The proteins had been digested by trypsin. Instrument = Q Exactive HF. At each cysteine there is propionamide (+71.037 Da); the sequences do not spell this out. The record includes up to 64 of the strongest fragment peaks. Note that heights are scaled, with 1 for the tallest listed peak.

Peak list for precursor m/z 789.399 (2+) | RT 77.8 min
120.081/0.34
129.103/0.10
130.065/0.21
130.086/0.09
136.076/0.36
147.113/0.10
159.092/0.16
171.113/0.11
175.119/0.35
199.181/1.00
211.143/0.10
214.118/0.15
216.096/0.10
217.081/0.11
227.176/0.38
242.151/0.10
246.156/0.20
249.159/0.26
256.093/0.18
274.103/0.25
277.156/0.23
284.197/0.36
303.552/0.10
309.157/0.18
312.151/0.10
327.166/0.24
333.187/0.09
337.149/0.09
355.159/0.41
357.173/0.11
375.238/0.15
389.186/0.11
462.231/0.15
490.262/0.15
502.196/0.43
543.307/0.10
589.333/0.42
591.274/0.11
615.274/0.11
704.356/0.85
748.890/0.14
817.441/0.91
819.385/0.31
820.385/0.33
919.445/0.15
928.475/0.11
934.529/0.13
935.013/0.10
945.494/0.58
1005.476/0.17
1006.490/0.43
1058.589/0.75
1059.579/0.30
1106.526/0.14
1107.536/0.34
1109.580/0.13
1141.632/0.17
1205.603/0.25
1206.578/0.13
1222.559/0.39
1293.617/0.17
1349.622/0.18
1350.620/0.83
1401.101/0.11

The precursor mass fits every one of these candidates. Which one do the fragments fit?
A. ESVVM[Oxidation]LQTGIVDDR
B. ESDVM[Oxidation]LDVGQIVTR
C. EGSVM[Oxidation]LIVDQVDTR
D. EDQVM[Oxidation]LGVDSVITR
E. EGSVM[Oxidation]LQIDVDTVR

E = EGSVM[Oxidation]LQIDVDTVR. A count of matched b and y ions gives 2 for A, 3 for B, 6 for C, 1 for D and 10 for E.

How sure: 99%
Annotated peaks: 175.12 y1, 256.09 b3-H2O, 274.10 b3, 355.16 b4-H2O, 375.24 y3, 389.19 internal M[Oxidation]LQ, 490.26 y4, 502.20 b5-H2O, 589.33 y5, 615.27 b6-H2O, 704.36 y6, 817.44 y7, 928.48 y8-NH3, 945.49 y8, 1058.59 y9, 1205.60 y10
Probably mixed in: ILGADTSVDLEETGR, 2+, precursor 788.40. Ions: 227.18 b2, 284.20 b3, 333.19 y3, 462.23 y4, 591.27 y5, 819.39 y7, 1106.53 y10, 1349.62 y13